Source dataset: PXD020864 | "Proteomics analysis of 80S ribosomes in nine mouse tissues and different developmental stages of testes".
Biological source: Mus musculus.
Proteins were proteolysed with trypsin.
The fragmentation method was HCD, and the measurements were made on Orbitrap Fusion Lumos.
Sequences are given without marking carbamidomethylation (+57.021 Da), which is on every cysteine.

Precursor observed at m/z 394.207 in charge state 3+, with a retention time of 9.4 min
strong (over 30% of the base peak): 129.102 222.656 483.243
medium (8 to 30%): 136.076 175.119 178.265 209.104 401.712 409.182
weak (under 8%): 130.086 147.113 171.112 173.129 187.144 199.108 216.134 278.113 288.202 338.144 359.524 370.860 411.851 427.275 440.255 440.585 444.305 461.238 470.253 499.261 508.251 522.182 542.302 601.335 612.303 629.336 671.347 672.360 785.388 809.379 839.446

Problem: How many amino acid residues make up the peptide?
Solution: It contains 9 residues.

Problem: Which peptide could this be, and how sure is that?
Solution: SKYNEDIRR
Estimated probability: 99%
Alternatives: none

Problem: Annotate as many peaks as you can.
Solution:
ion	m/z
y_7 2+	483.243
y_3 2+	222.656
immonium Y	136.076
y_1	175.119
y_6 2+	401.712
b_2	216.134
internal-YN	278.113
y_5-NH3	671.347
y_6-NH3	785.388
y_4-NH3	542.302
internal-YNED	522.182
y_3	444.305
b_2-NH3	199.108
y_3-NH3	427.275
Probably mixed in: HAEAVAYYKK, charge 3, m/z 393.88; its peaks: y_1 147.113, b_2 209.104, b_3 338.144, b_4 409.182, b_5 508.251, y_4 601.335